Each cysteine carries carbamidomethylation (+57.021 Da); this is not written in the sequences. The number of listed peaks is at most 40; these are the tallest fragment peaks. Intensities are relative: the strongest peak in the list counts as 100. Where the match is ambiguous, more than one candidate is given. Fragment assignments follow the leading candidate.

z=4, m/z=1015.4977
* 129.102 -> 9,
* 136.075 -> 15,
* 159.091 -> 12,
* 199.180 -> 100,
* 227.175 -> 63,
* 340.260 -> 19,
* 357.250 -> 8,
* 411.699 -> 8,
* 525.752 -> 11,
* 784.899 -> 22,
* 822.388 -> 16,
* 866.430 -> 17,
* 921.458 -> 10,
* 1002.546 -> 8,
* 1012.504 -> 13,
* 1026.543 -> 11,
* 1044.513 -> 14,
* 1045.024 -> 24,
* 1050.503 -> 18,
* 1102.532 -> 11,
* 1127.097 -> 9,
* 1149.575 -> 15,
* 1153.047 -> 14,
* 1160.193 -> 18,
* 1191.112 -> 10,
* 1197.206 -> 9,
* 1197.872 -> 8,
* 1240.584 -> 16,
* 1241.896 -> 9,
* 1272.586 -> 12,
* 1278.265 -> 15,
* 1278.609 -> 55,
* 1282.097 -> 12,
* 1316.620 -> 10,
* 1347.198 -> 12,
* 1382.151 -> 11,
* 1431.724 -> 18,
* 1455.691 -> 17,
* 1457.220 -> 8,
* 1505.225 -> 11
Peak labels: 129.102 y1-H2O, 136.075 immonium Y, 159.091 immonium W, 199.180 a2, 227.175 b2, 340.260 b3, 784.899 y13^2, 866.430 y14^2, 921.458 y23^3, 1044.513 y17^2, 1240.584 y31^3, 1272.586 y21-H2O^2, 1278.265 y32^3, 1278.609 y32^3 isotope, 1431.724 y12
Top hit: LILLEDCGHVFSIEETDGWIYHGPETLEIRTCQK
Probability: 60%

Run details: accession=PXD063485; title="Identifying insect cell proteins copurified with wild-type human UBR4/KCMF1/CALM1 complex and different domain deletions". Sample species: Trichoplusia ni. Sample conditions: strain: High Five cells; material: purified recombinant human UBR4/KCMF1/CALM1 complex with copurified insect proteins; extract: HisTrap affinity and size-exclusion purification. Peptides were produced with trypsin as the protease. Setup: Orbitrap Exploris 480, HCD.